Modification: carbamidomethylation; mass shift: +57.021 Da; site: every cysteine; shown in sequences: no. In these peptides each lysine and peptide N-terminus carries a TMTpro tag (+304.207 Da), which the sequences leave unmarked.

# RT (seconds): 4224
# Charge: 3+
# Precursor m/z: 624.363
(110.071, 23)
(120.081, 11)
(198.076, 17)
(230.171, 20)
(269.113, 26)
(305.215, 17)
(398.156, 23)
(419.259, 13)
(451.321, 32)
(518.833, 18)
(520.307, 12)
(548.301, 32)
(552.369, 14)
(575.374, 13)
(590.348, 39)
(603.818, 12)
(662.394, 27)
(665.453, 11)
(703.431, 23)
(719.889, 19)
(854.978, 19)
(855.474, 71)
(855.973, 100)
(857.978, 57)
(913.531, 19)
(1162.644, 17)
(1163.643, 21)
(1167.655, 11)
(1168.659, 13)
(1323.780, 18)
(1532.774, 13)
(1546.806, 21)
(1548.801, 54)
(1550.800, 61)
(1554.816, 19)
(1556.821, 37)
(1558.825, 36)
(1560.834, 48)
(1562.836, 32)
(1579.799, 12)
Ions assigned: y1+ +K (451.321); y2+ +T (552.369); y3+ +L (665.453); y5+ +PE(na) (913.531); y9+ (1323.780); y9++ (662.394); b1+ +N (419.259); b2+ +E (548.301); a2+ (520.307); intact tag (305.215)
Best hit: NEPLSLPELTK + a sodium ion in place of a proton (+21.982 Da) (site open)
Confidence: 90%
Could also be: none
Protein: Gem-associated protein 5 (GEMIN5, Q8TEQ6) | Species: Homo sapiens | Measured neutral mass: 1870.067 Da

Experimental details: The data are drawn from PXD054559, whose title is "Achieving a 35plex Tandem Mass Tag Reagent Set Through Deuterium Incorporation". Sample from Homo sapiens. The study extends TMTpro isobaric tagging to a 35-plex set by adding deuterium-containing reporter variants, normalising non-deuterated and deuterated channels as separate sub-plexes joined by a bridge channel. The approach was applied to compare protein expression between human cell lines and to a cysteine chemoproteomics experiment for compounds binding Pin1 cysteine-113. Conditions of this sample: material: cells. The proteins had been digested by trypsin. Fragmentation method: HCD.